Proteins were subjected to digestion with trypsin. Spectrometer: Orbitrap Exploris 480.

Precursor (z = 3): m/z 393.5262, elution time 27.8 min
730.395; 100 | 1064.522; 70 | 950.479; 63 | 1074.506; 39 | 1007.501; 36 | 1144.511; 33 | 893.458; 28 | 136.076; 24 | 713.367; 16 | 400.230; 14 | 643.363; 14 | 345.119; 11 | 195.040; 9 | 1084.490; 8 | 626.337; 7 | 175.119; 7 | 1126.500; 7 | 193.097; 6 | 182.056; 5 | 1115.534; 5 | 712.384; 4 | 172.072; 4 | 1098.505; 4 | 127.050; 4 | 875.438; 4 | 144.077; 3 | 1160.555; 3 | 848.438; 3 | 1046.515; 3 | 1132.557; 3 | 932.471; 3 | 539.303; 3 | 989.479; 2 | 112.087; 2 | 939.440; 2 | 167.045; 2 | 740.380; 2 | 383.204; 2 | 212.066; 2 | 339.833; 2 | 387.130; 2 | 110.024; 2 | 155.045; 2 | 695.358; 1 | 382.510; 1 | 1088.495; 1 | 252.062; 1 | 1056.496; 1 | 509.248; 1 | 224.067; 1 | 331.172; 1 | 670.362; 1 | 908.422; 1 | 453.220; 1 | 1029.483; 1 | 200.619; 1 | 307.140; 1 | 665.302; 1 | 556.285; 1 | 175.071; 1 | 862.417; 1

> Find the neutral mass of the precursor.
1177.557 Da, which is the difference m/z − 1.00728 multiplied by 3.

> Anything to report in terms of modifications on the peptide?
No modifications to list.

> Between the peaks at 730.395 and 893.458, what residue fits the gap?
Delta = 163.063; match: tyrosine (Y) (residue mass 163.063).

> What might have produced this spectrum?
NGGGYSSRPQR, probability 99%

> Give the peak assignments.
Imm-R-NH3 112.087 | Imm-Y 136.076 | a2 144.077 | b2-NH3 155.045 | b2 172.072 | int SS 175.071 | y1 175.119 | y3++ 200.619 | b3-NH3 212.066 | int SSR 331.172 | y3-NH3 383.204 | y3 400.230 | y4-NH3 539.303 | y5-NH3 626.337 | y5 643.363 | y6-H2O 712.384 | y6-NH3 713.367 | y6 730.395 | y7 893.458 | y8-H2O 932.471 | y8 950.479 | y9 1007.501 | y10-H2O 1046.515 | y10 1064.522